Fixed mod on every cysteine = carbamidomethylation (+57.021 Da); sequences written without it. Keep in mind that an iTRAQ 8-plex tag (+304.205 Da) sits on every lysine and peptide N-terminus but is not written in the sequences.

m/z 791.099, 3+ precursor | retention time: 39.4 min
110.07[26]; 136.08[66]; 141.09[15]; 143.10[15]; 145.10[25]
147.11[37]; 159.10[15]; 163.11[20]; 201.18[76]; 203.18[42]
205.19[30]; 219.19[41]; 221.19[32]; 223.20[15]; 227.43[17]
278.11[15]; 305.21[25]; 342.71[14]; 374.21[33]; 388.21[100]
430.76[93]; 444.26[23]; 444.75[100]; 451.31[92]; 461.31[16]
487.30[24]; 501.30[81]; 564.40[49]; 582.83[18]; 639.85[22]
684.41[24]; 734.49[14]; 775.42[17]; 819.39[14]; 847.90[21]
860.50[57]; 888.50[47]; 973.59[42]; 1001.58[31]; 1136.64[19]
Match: RGPCIIYNEDN[Deamidated]GIIK
Est. probability: 95%
Modifications: deamidation on N11; Chemical formula: C90[13C]14H171N27[15N]2O31S; Theoretical neutral mass: 2370.2827 Da; Backbone bonds with an ion: 10 of 14; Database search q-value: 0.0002; Neutral mass: 2370.275 Da; Order not fixed by the main ion series: G2-C4, E9-N11
Assigned peaks: y1+ at 451.31, y2+ at 564.40, y4+ at 734.49, b1+ at 461.31, b4+ at 775.42, b4++ at 388.21, b5+ at 888.50, b5++ at 444.75, b6+ at 1001.58, b6++ at 501.30, b7++ at 582.83, b8++ at 639.85, b11++ at 819.39, b12++ at 847.90, a5+ at 860.50, int. YN at 278.11, Y immonium at 136.08

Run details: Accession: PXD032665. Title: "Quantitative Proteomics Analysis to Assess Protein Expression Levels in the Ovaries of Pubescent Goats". Origin (species): Capra hircus. Sample details: strain: Anhui white goat; material: ovary; itraq mix: prepubertal and pubertal ovaries. Protein cleavage by trypsin. Run on Q Exactive HF.